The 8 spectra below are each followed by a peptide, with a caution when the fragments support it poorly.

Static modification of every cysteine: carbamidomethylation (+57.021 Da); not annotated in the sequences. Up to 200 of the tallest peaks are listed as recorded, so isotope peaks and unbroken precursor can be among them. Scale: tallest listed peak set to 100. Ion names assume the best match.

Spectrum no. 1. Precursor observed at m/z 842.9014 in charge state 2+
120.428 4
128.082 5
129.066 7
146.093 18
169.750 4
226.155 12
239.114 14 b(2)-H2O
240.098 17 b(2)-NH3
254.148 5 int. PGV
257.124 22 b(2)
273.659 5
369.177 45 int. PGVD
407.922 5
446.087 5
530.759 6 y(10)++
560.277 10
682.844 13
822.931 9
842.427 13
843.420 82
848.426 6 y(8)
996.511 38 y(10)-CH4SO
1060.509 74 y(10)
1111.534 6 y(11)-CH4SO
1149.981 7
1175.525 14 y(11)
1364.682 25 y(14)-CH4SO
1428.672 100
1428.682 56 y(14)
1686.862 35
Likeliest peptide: QQPGVDPDAVM[Oxidation]EGVAR
Posterior probability: 90%
Bonds covered: 4 of 15
Species: Pseudomonas aeruginosa

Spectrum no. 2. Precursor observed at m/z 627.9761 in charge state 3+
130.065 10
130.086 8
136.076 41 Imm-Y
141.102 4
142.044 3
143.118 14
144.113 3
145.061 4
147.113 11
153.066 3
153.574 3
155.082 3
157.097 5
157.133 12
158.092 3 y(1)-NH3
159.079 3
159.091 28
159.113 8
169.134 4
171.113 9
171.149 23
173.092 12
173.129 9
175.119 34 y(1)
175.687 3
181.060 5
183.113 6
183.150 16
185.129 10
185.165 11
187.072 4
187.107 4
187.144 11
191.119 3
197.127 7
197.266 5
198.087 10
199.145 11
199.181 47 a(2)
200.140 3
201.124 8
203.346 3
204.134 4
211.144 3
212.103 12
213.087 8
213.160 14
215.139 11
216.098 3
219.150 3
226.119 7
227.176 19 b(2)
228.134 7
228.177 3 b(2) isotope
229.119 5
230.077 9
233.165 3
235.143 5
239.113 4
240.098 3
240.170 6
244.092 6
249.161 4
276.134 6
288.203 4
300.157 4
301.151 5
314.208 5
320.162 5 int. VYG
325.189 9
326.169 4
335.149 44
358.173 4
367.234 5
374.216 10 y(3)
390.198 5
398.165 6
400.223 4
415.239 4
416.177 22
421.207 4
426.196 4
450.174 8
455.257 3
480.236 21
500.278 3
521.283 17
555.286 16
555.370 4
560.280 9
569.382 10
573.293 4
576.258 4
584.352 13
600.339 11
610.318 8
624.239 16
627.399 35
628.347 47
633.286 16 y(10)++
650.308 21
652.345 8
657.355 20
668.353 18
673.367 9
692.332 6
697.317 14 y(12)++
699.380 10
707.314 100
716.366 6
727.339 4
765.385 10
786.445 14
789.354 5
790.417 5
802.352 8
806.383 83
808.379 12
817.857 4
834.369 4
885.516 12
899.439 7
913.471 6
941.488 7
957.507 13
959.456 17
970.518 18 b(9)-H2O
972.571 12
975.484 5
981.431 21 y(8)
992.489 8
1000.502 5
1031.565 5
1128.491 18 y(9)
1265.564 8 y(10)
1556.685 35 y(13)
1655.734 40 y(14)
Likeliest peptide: LLVYGAHFSEDFEQAR
Posterior probability: 98%
Bonds covered: 8 of 15
Species: Pseudomonas aeruginosa

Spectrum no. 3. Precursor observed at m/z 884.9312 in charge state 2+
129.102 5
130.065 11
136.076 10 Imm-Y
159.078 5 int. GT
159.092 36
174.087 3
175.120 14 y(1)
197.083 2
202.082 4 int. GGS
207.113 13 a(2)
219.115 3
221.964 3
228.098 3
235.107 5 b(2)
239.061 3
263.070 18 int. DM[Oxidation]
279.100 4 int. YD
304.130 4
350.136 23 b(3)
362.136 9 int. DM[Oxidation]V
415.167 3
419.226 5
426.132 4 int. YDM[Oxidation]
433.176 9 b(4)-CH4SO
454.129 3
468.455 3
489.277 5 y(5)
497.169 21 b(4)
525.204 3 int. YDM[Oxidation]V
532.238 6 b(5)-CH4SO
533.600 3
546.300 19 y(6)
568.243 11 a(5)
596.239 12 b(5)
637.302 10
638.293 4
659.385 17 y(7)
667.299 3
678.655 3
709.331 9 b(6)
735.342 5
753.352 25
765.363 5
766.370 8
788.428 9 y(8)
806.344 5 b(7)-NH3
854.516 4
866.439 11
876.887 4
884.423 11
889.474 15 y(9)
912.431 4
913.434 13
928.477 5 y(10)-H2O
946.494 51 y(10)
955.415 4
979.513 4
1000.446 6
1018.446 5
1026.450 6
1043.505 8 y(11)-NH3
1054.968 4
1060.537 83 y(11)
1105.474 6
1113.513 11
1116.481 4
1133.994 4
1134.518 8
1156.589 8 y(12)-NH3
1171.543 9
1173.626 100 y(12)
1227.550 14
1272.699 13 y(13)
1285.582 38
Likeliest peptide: AYDM[Oxidation]VLNGTELGGGSIR
Posterior probability: 99%
Bonds covered: 12 of 16
Species: Pseudomonas aeruginosa

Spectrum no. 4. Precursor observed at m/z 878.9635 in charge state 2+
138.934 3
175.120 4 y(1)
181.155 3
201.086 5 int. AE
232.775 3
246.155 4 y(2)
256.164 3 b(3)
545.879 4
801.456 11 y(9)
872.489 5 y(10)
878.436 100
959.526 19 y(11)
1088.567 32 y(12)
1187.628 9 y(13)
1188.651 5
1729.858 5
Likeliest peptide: ALAEGQVESAGAASAVVAR
Posterior probability: 90%
Bonds covered: 8 of 18

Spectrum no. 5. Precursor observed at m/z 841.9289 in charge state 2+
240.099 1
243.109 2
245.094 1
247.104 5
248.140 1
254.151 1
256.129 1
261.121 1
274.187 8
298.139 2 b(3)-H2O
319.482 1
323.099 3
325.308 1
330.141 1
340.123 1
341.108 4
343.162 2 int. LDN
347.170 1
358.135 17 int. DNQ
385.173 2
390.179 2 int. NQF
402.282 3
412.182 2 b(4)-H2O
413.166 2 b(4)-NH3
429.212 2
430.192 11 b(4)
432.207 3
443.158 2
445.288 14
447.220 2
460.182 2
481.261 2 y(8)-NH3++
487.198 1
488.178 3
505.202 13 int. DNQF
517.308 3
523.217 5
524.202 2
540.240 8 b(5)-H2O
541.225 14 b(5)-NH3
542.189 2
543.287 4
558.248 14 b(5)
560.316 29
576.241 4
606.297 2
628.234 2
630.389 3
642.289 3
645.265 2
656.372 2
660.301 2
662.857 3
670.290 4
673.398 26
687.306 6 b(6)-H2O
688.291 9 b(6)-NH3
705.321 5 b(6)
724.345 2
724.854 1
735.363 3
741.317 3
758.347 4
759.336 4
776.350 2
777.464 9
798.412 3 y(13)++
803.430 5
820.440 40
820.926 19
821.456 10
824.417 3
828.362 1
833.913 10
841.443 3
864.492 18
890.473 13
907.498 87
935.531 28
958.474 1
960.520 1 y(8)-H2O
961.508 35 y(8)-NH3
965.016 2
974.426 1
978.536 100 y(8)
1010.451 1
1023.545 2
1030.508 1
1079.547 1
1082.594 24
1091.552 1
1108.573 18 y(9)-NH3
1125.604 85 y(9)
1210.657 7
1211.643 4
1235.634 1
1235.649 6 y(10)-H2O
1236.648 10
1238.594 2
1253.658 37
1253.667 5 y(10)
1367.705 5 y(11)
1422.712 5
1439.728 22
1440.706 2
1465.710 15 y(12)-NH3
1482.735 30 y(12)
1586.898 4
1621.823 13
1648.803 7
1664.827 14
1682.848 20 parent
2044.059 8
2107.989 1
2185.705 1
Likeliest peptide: SLDNQFEFTRLGQK
Posterior probability: 75%
Alternatives: something unlisted - 25%

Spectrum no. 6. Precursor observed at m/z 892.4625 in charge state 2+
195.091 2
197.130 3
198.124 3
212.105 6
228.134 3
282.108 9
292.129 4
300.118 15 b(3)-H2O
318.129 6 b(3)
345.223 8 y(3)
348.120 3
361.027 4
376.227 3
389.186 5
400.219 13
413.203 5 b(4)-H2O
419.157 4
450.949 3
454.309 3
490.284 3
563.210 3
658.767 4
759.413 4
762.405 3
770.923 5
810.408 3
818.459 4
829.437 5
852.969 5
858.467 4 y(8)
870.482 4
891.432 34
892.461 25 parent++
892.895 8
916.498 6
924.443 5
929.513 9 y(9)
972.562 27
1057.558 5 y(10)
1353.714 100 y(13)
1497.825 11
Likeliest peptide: DTTLPAQQAGLDLDGIR
Posterior probability: 90%
Bonds covered: 6 of 16
Species: Pseudomonas aeruginosa

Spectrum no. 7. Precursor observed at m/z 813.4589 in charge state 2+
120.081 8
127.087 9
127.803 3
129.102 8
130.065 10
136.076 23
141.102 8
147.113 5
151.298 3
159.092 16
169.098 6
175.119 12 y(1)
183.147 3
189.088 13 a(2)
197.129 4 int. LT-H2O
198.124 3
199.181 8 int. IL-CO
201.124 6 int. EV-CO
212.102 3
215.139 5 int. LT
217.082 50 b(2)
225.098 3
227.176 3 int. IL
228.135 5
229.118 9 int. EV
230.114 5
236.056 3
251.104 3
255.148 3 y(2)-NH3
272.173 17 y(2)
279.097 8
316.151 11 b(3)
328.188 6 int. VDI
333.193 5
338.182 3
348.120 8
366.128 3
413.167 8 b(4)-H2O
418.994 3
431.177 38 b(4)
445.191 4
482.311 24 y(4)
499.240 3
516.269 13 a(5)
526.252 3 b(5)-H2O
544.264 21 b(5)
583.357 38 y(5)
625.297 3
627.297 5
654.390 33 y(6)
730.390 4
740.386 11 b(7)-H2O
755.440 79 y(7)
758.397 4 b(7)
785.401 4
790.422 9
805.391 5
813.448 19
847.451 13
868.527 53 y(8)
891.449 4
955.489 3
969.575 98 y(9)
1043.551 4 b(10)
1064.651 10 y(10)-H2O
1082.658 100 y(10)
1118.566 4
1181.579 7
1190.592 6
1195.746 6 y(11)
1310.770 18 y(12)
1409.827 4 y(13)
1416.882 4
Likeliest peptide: SEVDILTLTATPIPR
Posterior probability: 99%
Bonds covered: 12 of 14
Species: Pseudomonas aeruginosa

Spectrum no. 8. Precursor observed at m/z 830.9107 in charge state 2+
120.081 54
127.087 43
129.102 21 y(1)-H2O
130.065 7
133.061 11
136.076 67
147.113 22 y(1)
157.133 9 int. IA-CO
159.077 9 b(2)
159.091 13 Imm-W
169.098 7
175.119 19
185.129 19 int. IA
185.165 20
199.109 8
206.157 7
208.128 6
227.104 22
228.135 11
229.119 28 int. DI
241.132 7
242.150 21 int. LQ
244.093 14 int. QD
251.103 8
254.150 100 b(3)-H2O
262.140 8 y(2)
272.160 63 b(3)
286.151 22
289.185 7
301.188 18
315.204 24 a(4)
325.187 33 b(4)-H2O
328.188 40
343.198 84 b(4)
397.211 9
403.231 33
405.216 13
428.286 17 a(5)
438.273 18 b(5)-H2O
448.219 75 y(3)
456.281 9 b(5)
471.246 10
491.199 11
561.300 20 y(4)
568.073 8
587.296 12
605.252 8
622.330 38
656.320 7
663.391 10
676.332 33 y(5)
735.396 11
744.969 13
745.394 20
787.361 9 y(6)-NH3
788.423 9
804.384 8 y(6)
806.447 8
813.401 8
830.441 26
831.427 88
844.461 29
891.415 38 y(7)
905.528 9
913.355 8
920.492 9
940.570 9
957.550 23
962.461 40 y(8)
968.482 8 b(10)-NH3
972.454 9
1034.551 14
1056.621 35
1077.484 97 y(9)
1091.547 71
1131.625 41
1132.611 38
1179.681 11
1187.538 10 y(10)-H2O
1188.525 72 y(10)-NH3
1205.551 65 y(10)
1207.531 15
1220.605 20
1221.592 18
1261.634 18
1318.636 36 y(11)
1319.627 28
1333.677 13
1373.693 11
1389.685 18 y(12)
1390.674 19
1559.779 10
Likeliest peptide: GTIALQDASQDIWDK
Posterior probability: 99%
Bonds covered: 13 of 14

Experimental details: The sample derives from Pseudomonas aeruginosa BWHPSA046. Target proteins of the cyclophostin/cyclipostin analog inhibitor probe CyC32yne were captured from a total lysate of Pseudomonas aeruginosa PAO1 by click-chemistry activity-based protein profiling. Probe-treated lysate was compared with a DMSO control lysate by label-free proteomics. Protease used: trypsin. Data acquired on Q Exactive Plus. Note that fragments of known charge are reported as if singly charged.